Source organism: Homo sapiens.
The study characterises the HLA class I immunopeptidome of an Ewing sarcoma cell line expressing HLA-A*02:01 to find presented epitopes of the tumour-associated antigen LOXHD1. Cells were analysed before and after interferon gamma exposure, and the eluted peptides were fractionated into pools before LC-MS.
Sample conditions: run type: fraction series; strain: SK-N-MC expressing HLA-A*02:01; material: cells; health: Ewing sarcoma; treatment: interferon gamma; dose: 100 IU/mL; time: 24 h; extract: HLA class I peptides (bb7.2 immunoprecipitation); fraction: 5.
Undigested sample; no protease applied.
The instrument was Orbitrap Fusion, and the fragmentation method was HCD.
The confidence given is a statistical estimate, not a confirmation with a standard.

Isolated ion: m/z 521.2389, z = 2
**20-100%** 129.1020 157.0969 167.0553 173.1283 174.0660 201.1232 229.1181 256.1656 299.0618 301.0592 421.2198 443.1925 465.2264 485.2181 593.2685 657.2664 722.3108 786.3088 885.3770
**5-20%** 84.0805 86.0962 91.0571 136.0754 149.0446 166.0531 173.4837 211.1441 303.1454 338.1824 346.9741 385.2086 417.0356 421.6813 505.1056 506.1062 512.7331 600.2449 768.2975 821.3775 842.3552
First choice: GVVEGDYRM(ox)
Match probability: 99%
Next best: none in contention
Mods: oxidation on M9
Molecular formula: C43H68N12O16S
Theoretical neutral mass: 1040.4597 Da
Precursor error: +3.4 ppm
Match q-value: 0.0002
From protein: BBSome complex member BBS2 (BBS2, Q9BXC9)
Taxon: Homo sapiens
Explained peaks: 129.1020 a(2), 136.0754 immonium Y, 157.0969 b(2), 166.0531 y(1), 201.1232 internal VE-CO, 229.1181 internal VE, 256.1656 b(3), 385.2086 b(4), 421.2198 y(3)-CH4SO, 443.1925 y(7) 2+, 485.2181 y(3), 593.2685 y(5)-CH4SO, 600.2449 y(4), 657.2664 y(5), 722.3108 y(6)-CH4SO, 768.2975 y(6)-H2O, 786.3088 y(6), 821.3775 y(7)-CH4SO, 885.3770 y(7)